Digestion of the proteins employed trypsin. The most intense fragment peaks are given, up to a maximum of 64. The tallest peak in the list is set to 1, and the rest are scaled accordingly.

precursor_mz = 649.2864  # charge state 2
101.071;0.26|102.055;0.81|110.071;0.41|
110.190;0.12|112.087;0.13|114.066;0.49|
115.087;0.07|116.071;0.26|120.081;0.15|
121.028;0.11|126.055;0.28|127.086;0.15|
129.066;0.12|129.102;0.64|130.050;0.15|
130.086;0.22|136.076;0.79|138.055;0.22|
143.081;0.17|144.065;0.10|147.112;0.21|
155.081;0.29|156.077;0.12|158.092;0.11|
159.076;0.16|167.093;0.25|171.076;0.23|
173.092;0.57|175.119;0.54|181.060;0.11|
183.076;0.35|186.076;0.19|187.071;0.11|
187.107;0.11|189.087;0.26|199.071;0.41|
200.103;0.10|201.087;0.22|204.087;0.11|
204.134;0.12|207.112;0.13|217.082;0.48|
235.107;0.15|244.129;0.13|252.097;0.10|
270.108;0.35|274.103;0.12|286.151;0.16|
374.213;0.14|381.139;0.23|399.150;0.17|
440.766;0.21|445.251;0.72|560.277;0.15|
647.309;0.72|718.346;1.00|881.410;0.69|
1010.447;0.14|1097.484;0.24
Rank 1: EASEYASDAAQR
Estimated confidence: 99%
Mods: none
Error: +0.0 ppm
Share of listed intensity explained: 64%
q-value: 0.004
Measured neutral mass: 1296.558 Da
Stretches of unproven order: E1-A2, A10-Q11
Fragment annotation:
175.119: y(1)
374.213: y(3)
445.251: y(4)
560.277: y(5)
647.309: y(6)
718.346: y(7)
881.410: y(8)
1010.447: y(9)
1097.484: y(10)
201.087: b(2)
158.092: y(1)-17
286.151: y(2)-17
183.076: b(2)-18
270.108: b(3)-18
399.150: b(4)-18
102.055: a(1)
173.092: a(2)
115.087: int. AA-28
143.081: int. AA
159.076: int. AS
187.071: int. DA
189.087: int. SE-28
199.071: int. SE-18
200.103: int. AQ
207.112: int. YA-28
217.082: int. SE
235.107: int. YA
274.103: int. ASD
101.071: Imm-Q
112.087: Imm-R-17
136.076: Imm-Y